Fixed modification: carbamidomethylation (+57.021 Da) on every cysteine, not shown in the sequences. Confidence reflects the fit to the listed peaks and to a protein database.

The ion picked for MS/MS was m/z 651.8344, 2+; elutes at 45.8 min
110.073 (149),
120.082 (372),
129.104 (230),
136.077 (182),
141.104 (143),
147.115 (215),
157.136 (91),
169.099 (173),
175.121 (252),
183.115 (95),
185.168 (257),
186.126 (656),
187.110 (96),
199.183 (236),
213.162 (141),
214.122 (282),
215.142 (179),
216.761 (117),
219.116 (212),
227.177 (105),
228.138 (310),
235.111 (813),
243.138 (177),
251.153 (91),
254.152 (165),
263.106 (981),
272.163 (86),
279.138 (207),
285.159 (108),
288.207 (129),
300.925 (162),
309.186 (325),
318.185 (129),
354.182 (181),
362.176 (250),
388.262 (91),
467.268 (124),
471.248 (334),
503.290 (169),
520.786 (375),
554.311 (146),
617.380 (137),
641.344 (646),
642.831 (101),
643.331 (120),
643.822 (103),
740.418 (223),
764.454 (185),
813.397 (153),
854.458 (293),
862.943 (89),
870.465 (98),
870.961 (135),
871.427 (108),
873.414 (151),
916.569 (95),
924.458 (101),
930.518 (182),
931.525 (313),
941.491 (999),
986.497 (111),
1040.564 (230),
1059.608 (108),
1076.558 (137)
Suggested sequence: DFVSNVSHELR (secure)
Monoisotopic mass: 1301.6364 Da | Mass error: +13.7 ppm | Intensity explained: 56% | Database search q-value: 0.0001
Annotated peaks: y8 at 941.49, b2 at 263.11, a2 at 235.11, int(NV-28) at 186.13, y5 at 641.34, y9^2+ at 520.79, imm. F at 120.08, y8^2+ at 471.25, y7 at 854.46, int(NV) at 214.12, y1 at 175.12, b3 at 362.18, y9 at 1040.56, y6 at 740.42, int(EL-28) at 215.14, int(EL) at 243.14, int(VS-18) at 169.10, imm. H at 110.07, y4 at 554.31, y2 at 288.21, precursor-18^2+ isotope at 643.33, y8-17 at 924.46, precursor-18^2+ at 642.83, int(VS) at 187.11

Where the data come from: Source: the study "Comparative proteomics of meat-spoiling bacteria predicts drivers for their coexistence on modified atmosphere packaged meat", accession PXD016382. Sample details: material: bacterial cells; medium: meat simulation medium; time: exponential growth phase. Enzymatic digestion was performed using trypsin. Precursors were fragmented using HCD; instrument: Q Exactive HF-X.